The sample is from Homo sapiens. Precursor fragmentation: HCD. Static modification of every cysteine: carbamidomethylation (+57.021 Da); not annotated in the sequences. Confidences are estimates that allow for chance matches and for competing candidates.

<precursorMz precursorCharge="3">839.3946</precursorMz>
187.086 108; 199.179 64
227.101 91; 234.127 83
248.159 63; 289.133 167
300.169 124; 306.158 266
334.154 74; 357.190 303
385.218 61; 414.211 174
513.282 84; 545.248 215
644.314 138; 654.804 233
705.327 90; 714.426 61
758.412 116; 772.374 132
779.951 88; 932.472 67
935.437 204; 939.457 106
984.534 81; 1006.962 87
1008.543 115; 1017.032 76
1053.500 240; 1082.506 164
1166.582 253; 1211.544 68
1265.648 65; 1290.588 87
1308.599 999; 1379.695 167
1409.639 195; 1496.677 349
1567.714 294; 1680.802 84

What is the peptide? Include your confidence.
AVWFGGSMLASTPEFYQVCHTK [0.99]

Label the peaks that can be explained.
1308.60 = y10, 1496.68 = y12, 357.19 = b3, 1567.71 = y13, 306.16 = int. WF-CO, 654.80 = y10++, 545.25 = y4, 935.44 = y7, 1409.64 = y11, 1082.51 = y8, 644.31 = y5, 772.37 = y6, 227.10 = int. PE, 705.33 = b7, 1006.96 = y18++, 1290.59 = y10-H2O, 1680.80 = y14, 334.15 = int. WF, 1211.54 = y9, 248.16 = y2, 385.22 = y3